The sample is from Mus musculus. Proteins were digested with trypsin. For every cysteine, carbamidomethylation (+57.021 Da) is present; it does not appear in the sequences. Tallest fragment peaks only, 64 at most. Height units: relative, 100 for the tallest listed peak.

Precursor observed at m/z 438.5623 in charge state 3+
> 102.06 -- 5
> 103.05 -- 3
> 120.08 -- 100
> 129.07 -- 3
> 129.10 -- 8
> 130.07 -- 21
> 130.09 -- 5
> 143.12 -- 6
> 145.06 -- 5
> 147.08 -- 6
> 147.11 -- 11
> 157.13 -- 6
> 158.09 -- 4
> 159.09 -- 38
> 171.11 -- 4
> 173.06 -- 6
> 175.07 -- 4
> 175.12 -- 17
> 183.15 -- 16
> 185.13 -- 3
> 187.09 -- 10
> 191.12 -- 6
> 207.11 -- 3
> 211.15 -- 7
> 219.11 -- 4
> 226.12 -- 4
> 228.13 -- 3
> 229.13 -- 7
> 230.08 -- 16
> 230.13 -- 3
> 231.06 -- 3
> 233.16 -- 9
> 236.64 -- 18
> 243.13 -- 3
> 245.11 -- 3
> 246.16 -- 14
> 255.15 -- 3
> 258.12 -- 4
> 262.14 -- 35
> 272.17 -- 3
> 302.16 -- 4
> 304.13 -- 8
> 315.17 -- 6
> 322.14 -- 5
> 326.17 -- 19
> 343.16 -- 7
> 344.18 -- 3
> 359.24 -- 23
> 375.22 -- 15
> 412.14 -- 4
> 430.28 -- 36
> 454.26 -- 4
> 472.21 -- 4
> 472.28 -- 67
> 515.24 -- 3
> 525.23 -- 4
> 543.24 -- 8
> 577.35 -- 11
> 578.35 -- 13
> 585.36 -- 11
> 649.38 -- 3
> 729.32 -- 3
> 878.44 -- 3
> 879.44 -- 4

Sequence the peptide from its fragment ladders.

The precursor ion at m/z 438.5623 carries charge 3+, so its neutral mass is 1312.665 Da.

y ladder as read from the C-terminus, with water plus a proton (19.018) as the base:
y1 147.11: +128.09 = K
y2 262.14: +115.03 = D
y3 375.22: +113.08 = L/I
y4 472.28: +97.06 = P
y5 585.36: +113.08 = L/I
Taking the last y ion from MH+ leaves 728.31 = a stretch of undetermined residues

b ions in order from the N-terminus, measured from a proton (1.007):
b2 173.06: +172.05 = a gap that could be D + G
b3 230.08: +57.02 = G
b4 343.16: +113.08 = L/I
b5 472.21: +129.05 = E
b6 543.24: +71.03 = A
b7 729.32: +186.08 = W

What the steps support is [gap 172.05]GLEAWLPLDK; they leave the rest open. I and L are not distinguished.

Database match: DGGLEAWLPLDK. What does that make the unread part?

172.05 Da is DG, whose residues add up to 172.048.
Peptide mass: 1312.666 Da (calculated).

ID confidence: confident, 99%
Assignments: 102.06 = imm(E), 129.10 = y1-H2O+, 130.09 = y1-NH3+, 145.06 = a2+, 147.11 = y1+, 159.09 = imm(W), 173.06 = b2+, 228.13 = GGL internal, 230.08 = b3+, 236.64 = y4++, 245.11 = y2-NH3+, 262.14 = y2+, 315.17 = a4+, 326.17 = PLD internal, 343.16 = b4+, 375.22 = y3+, 454.26 = y4-H2O+, 472.21 = b5+, 472.28 = y4+, 515.24 = a6+, 525.23 = b6-H2O+, 543.24 = b6+, 585.36 = y5+, 729.32 = b7+
Likely co-fragmented peptide: SSFIDDAFALAR (3+), giving 175.07 = b2+, 175.12 = y1+, 246.16 = y2+, 322.14 = b3+, 359.24 = y3+, 430.28 = y4+, 577.35 = y5+, 878.44 = y8+